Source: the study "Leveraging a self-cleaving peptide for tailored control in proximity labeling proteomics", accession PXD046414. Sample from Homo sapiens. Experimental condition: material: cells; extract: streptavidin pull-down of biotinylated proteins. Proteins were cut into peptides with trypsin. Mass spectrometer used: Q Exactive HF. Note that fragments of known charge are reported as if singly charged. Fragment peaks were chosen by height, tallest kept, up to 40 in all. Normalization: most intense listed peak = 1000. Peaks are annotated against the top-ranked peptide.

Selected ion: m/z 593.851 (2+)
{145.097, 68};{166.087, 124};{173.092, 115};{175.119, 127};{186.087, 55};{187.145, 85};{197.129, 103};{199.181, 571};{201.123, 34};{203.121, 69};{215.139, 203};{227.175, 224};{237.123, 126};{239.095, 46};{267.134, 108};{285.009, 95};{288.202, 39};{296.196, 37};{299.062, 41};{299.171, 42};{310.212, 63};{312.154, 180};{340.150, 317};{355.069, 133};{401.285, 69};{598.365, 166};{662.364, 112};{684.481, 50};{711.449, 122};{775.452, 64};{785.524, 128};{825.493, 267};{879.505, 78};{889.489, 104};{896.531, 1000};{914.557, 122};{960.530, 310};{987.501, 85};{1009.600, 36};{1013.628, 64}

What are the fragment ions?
{"y1": 175.119, "a2": 199.181, "b2": 227.175, "y2": 288.202, "internal IAN": 299.171, "y3": 401.285, "y5-64": 598.365, "y5": 662.364, "y6-64": 711.449, "y6": 775.452, "y7-64": 825.493, "y7": 889.489, "y8-64": 896.531, "y8": 960.530}

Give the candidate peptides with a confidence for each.
LIANLNM[Oxidation]LLR 0.99